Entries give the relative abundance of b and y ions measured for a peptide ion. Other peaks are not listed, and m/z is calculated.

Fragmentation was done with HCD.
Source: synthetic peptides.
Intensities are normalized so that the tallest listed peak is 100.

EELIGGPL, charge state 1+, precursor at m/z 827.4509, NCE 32
229.155:100 y2; 259.092:83 b2; 286.176:25 y3; 343.198:17 y4; 372.177:76 b3; 456.282:18 y5; 485.261:4 b4; 542.282:2 b5;
569.366:4 y6; 599.304:5 b6; 696.356:4 b7

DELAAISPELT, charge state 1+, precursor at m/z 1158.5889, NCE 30
120.066:3 y1; 233.150:7 y2; 245.077:25 b2; 358.161:57 b3; 362.192:3 y3; 429.198:67 b4; 459.245:69 y4; 500.235:100 b5;
546.277:37 y5; 613.319:20 b6; 700.351:13 b7; 926.447:3 b9

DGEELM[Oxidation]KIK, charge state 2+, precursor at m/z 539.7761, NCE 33
147.113:100 y1; 173.056:33 b2; 260.197:33 y2; 302.098:42 b3; 324.709:2 y5++; 388.292:27 y3; 389.231:19 y6++; 410.181:2 b7++;
431.141:23 b4; 453.752:20 y7++; 482.263:78 y8++; 535.327:34 y4; 544.225:11 b5; 648.411:39 y5; 691.260:8 b6; 777.454:37 y6;
819.355:8 b7; 906.496:9 y7; 932.439:14 b8; 963.518:7 y8

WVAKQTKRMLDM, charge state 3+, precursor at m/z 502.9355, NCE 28
150.058:14 y1; 265.085:6 y2; 286.155:11 b2; 511.760:4 y8++; 575.807:7 y9++; 611.326:100 y10++; 613.346:4 b5; 621.861:6 b10++;
660.860:51 y11++; 665.311:4 y5; 679.374:15 b11++; 894.454:2 y7; 1022.512:2 y8

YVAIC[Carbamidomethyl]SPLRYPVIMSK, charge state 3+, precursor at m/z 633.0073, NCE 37
147.113:38 y1; 234.145:100 y2; 263.139:75 b2; 334.176:20 b3; 365.185:56 y3; 478.269:20 y4; 530.784:4 b9++; 602.350:6 y10++;
645.866:5 y11++; 674.391:10 y6; 710.376:1 b12++; 725.881:19 y12++; 782.423:8 y13++; 817.941:18 y14++; 837.454:3 y7; 867.476:2 y15++;
993.555:3 y8; 1060.561:3 b9; 1106.639:2 y9; 1203.692:17 y10; 1290.724:12 y11; 1450.755:11 y12

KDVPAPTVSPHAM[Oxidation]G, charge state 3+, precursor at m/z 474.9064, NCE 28
220.629:1 b4++; 223.075:8 y2; 244.129:2 b2; 264.615:2 y5++; 294.112:7 y3; 304.674:6 b6++; 308.131:4 y6++; 343.198:24 b3;
355.198:7 b7++; 357.666:4 y7++; 431.171:23 y4; 440.250:17 b4; 456.716:56 y9++; 511.287:100 b5; 528.224:43 y5; 608.340:1 b6;
615.255:50 y6; 674.340:2 b13++; 709.388:18 b7; 714.324:30 y7; 808.456:3 b8; 815.372:19 y8; 912.424:7 y9

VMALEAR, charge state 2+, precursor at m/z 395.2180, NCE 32
175.119:17 y1; 231.116:14 b2; 246.156:33 y2; 302.153:3 b3; 375.199:7 y3; 488.283:17 y4; 559.320:100 y5; 690.360:34 y6

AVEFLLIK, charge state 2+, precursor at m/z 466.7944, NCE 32
147.113:22 y1; 171.113:52 b2; 260.197:33 y2; 300.155:5 b3; 373.281:25 y3; 431.276:1 y7++; 447.224:2 b4; 486.365:14 y4;
560.308:2 b5; 633.433:35 y5; 762.476:100 y6; 861.544:5 y7

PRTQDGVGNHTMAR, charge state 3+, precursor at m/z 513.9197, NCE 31
175.119:27 y1; 246.156:7 y2; 254.161:8 b2; 299.651:5 b5++; 308.155:49 y5++; 328.162:19 b6++; 365.177:16 y6++; 377.197:30 y3;
377.696:7 b7++; 393.687:39 y7++; 406.206:5 b8++; 443.222:6 y8++; 463.228:23 b9++; 471.732:43 y9++; 478.244:100 y4; 483.267:5 b4;
531.757:19 b10++; 582.281:13 b11++; 598.294:56 b5; 615.303:32 y5; 643.799:7 y12++; 647.802:5 b12++; 655.316:69 b6; 683.320:15 b13++;
721.849:8 y13++; 729.346:14 y6; 754.384:23 b7; 786.368:42 y7; 811.406:25 b8; 925.449:51 b9; 1057.484:5 y10

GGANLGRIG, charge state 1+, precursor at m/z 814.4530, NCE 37
186.087:84 b3; 189.123:14 y2; 300.130:100 b4; 345.224:16 y3; 402.246:20 y4; 413.214:50 b5; 470.236:7 b6; 515.330:19 y5;
626.337:95 b7; 757.432:12 y8

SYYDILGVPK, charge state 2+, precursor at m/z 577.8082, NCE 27
147.113:4 y1; 244.166:82 y2; 251.103:69 b2; 343.234:6 y3; 400.255:24 y4; 414.166:5 b3; 452.761:12 y8++; 513.340:23 y5;
529.193:11 b4; 534.292:4 y9++; 626.424:19 y6; 642.277:4 b5; 741.451:41 y7; 755.361:3 b6; 812.383:2 b7; 904.514:100 y8;
911.451:2 b8